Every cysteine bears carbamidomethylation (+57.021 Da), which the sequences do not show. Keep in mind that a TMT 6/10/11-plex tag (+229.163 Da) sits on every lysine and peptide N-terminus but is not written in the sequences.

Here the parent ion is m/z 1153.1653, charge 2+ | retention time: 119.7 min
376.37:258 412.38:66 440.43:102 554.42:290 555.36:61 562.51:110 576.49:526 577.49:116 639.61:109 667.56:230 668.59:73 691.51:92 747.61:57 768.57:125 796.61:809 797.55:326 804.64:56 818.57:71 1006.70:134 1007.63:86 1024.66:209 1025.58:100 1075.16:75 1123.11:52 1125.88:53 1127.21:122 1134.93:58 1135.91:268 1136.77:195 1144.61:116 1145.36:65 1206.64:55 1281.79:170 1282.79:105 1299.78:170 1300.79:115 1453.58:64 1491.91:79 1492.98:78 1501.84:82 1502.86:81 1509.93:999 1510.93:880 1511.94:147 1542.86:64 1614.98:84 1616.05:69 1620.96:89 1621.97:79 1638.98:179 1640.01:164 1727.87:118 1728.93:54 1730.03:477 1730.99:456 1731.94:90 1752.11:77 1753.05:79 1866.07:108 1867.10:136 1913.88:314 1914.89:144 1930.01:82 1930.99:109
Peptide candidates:
#1 PINLEPIFQGYIDSLK - 99%
Mods: only the fixed ones; Formula: C103[13C]8H175N21[15N]2O29; Precursor mass error: +1.1 ppm; Matched intensity: 77%; Bonds covered: 10 of 15; Protein's organism: Homo sapiens; Order not shown by the fragments: P1-I2, P6-I7, F8-Q9, G10-Y11, S14-L15
Peak identities: 376.37 [y1 +K] | 576.49 [y3 +SL] | 691.51 [y4 +D] | 804.64 [y5 +I] | 1024.66 [y7 +GY] | 1299.78 [y9 +FQ] | 1509.93 [y11 +PI] | 1638.98 [y12 +E] | 1752.11 [y13 +L] | 1866.07 [y14 +N] | 440.43 [b2 +PI] | 554.42 [b3 +N] | 667.56 [b4 +L] | 796.61 [b5 +E] | 1006.70 [b7 +PI] | 1281.79 [b9 +FQ] | 1501.84 [b11 +GY] | 1614.98 [b12 +I] | 1730.03 [b13 +D] | 1930.01 [b15 +SL] | 1491.91 [y11-H2O] | 1620.96 [y12-H2O] | 412.38 [a2] | 639.61 [a4] | 768.57 [a5] | 1125.88 [a8] | 555.36 [b3 iso1] | 577.49 [y3 iso1] | 668.59 [b4 iso1] | 797.55 [b5 iso1] | 1025.58 [y7 iso1] | 1300.79 [y9 iso1] | 1502.86 [b11 iso1] | 1510.93 [y11 iso1] | 1616.05 [b12 iso1] | 1640.01 [y12 iso1] | 1730.99 [b13 iso1] | 1753.05 [y13 iso1] | 1867.10 [y14 iso1] | 1930.99 [b15 iso1]

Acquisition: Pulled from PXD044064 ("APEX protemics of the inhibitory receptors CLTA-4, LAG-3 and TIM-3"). Sample: Mus musculus. The sample: strain: CL4 TCR transgenic BALB/c; material: CD8+ cytotoxic T cells; medium: IL-2 medium; extract: streptavidin pull-down of APEX2 biotinylated proteins. Proteins were proteolysed with trypsin. Peptides were fragmented with CID and the spectra were recorded on Orbitrap Fusion. Fragments were measured at unit resolution, so match them within 0.5 m/z.